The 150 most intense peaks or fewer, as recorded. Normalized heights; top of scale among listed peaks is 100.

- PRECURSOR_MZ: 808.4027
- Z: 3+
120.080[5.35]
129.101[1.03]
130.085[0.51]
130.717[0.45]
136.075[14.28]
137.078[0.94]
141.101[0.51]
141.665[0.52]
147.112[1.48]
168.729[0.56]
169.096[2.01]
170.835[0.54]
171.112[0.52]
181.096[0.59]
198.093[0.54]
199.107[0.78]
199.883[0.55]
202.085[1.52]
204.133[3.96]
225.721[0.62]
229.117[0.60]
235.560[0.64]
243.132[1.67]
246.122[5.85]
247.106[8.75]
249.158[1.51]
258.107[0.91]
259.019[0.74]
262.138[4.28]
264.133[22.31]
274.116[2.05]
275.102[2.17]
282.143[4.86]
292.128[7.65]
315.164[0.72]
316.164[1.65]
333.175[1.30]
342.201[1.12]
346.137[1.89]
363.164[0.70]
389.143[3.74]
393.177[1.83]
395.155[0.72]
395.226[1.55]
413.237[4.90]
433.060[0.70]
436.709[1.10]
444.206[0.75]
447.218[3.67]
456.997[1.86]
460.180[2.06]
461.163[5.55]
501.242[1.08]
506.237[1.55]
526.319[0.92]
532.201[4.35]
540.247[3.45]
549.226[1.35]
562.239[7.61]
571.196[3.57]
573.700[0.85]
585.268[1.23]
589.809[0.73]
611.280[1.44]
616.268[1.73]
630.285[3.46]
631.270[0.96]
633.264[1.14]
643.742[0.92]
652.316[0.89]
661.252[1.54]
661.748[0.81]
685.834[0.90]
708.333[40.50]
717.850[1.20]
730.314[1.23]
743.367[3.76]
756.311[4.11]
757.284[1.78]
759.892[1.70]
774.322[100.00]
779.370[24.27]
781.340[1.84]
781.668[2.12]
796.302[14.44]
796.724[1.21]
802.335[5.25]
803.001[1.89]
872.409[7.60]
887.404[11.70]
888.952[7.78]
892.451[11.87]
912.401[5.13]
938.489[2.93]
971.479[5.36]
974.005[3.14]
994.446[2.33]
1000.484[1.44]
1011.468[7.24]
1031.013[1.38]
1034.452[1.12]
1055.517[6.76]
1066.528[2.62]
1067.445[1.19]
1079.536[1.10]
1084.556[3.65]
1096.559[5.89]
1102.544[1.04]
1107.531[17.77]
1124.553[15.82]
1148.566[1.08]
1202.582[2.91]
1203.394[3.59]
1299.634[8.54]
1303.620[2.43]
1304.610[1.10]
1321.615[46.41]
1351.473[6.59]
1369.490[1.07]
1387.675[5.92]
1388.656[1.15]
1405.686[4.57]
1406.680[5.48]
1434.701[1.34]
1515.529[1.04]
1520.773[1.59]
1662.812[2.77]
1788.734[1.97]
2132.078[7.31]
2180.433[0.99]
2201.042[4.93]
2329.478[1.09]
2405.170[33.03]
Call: QYADAVIEVLPTTLIPDDNEGK and a sodium ion in place of a proton (+21.982 Da), position not fixed by the fragments
Match probability: 90%
From protein: Phosphoribulokinase, chloroplastic (At1g32060, P25697); Location: 236-257; Taxon: Arabidopsis thaliana
Marked peaks: 129.101 is y1-H2O, 130.085 is y1-NH3, 136.075 is Imm-Y, 137.078 is Imm-Y M+1, 147.112 is y1, 171.112 is internal-AV, 181.096 is internal-PT-H2O, 199.107 is internal-PT, 204.133 is y2, 258.107 is internal-ADA, 264.133 is a2, 274.116 is b2-H2O, 275.102 is b2-NH3, 292.128 is b2, 315.164 is y3-H2O, 333.175 is y3, 346.137 is b3-NH3, 363.164 is b3, 413.237 is internal-LPTT, 444.206 is y8 2+, 447.218 is y4, 460.180 is b4-H2O, 461.163 is b4-NH3, 526.319 is internal-PTTLI, 532.201 is b5-NH3, 549.226 is b5, 562.239 is y5, 571.196 is internal-PDDNE, 630.285 is b6-H2O, 631.270 is b6-NH3, 743.367 is b7-H2O, 756.311 is y7-H2O, 774.322 is y7, 887.404 is y8, 912.401 is b8, 994.446 is b9-NH3, 1000.484 is y9, 1011.468 is b9, 1031.013 is y19 2+, 1066.528 is y20 2+, 1096.559 is a10, 1107.531 is b10-NH3, 1124.553 is b10, 1202.582 is y11, 1299.634 is y12, 1405.686 is b13-H2O, 1406.680 is b13-NH3, 1662.812 is y15, 2132.078 is y20

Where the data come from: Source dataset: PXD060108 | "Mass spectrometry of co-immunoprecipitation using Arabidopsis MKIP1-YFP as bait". Source organism: Arabidopsis thaliana. Sample conditions: strain: Col-0; extract: anti-YFP co-immunoprecipitate. The sample was digested using trypsin. Which instrument? Q Exactive. Note that fragments of known charge are reported as if singly charged.